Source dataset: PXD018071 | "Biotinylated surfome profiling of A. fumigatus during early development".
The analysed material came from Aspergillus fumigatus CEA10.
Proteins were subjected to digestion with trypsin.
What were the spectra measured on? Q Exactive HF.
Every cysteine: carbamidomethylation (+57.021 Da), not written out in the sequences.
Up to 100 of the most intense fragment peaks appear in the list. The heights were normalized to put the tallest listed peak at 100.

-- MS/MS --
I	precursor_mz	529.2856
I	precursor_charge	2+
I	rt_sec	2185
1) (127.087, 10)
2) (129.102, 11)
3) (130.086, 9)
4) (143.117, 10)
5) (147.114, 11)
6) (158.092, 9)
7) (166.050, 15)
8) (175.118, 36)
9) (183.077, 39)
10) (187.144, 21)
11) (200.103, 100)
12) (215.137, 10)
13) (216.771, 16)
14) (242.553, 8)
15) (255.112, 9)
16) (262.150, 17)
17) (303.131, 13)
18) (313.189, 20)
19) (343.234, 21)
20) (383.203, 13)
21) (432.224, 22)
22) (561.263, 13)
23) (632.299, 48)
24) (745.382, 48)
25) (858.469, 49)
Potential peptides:
  AQLLAEQER 0.99
PTMs: none; Formula: C44H76N14O16; Error: +0.3 ppm; Explained intensity: 66%; Cleavages seen: 6 of 8; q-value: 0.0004; Organism: Aspergillus fumigatus; Observed mass: 1056.557 Da
Annotated peaks:
y1-NH3: 158.092
y1: 175.118
b2-NH3: 183.077
b2: 200.103
b3: 313.189
y3: 432.224
y4: 561.263
y5: 632.299
y6: 745.382
y7: 858.469